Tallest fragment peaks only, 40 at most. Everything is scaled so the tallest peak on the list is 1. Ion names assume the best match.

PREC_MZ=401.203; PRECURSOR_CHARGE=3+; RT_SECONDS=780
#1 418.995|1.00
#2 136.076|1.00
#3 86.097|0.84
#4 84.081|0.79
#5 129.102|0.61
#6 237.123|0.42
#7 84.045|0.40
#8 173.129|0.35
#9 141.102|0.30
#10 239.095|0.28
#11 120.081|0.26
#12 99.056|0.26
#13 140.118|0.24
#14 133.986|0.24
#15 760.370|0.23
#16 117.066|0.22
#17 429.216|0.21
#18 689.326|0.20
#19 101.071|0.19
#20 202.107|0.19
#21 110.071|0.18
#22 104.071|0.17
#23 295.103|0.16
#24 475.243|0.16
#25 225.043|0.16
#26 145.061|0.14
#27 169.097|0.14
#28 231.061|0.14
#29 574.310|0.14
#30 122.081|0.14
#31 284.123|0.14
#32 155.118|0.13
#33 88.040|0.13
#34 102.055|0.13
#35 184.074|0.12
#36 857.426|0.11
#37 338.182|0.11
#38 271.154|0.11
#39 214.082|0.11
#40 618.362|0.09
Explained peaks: 338.18 (y(2) +RY) | 475.24 (y(3) +H) | 574.31 (y(4) +V) | 760.37 (y(6) +AD) | 857.43 (y(7) +P) | 429.22 (y(7) 2+) | 145.06 (b(2) +GS) | 214.08 (b(3)-H2O) | 117.07 (a(2)) | 284.12 (int PAD) | 86.10 (immonium L/I) | 88.04 (immonium D) | 110.07 (immonium H) | 136.08 (immonium Y)
Ranked matches:
1) GSSLPADVHRY [99%]
Molecular formula: C52H80N16O17
Theoretical neutral mass: 1200.5887 Da
Matched intensity: 34%
Backbone bonds with an ion: 6 of 10
From protein: Lipid scramblase CLPTM1L (CLPTM1L, Q96KA5)
Residues: 187-197
Stretches of unproven order: G1-S2, S3-L4, A6-D7, R10-Y11

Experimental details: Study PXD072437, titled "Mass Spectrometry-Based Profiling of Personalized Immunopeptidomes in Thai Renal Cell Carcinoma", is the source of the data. The sample originates from Homo sapiens. Experimental condition: material: kidney tumour tissue; clinical group: renal cell carcinoma; extract: HLA class I immunopeptides (W6/32 immunoprecipitation); fraction: 11. Prep note: protease digestion skipped. Data acquired on Q Exactive HF.